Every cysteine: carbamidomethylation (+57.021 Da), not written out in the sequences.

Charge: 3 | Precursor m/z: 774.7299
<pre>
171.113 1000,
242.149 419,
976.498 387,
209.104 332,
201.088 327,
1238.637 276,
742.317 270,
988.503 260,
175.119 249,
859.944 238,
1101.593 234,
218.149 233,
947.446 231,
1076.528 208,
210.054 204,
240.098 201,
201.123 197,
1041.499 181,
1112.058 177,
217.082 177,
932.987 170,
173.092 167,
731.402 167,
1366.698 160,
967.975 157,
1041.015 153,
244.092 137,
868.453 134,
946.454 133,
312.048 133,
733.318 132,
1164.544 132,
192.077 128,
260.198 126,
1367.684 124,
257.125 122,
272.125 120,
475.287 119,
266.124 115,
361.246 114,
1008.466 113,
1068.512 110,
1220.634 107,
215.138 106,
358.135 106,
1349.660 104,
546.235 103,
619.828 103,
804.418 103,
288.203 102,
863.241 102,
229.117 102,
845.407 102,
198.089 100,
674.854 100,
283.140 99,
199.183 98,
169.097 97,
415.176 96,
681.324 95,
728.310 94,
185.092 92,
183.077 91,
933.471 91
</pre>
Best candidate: VAAESEQQIQHLQEQQNTLK - high
Mods: none
Formula: C97H160N30O36
Calculated mass: 2321.1612 Da
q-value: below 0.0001
Source protein: Copine family protein 1 (cpna-1, H2KYS8)
Residues the ladder does not order: Q8-I9, Q13-E14, L19-K20
Identified fragments:
171.11  b2
173.09  int. AE-CO
183.08  int. AE-H2O
201.09  int. AE
215.14  int. TL
217.08  int. ES
242.15  b3
257.13  int. QQ
260.20  y2
266.12  int. QH
272.13  int. AAE
361.25  y3
475.29  y4
619.83  y10²⁺
674.85  y11-H2O²⁺
731.40  y6
804.42  y13²⁺
859.94  y14-NH3²⁺
868.45  y14²⁺
932.99  y15²⁺
967.98  y16-NH3²⁺
976.50  y16²⁺
988.50  y8
1041.02  y17²⁺
1076.53  y18²⁺
1101.59  y9
1112.06  y19²⁺
1220.63  y10-H2O
1238.64  y10
1349.66  y11-NH3
1366.70  y11

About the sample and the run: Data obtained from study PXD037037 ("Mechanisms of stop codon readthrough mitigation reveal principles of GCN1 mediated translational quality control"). Species in the dataset: Caenorhabditis elegans and Homo sapiens. Protein digestion was performed with trypsin. These are HCD spectra acquired on Q Exactive HF.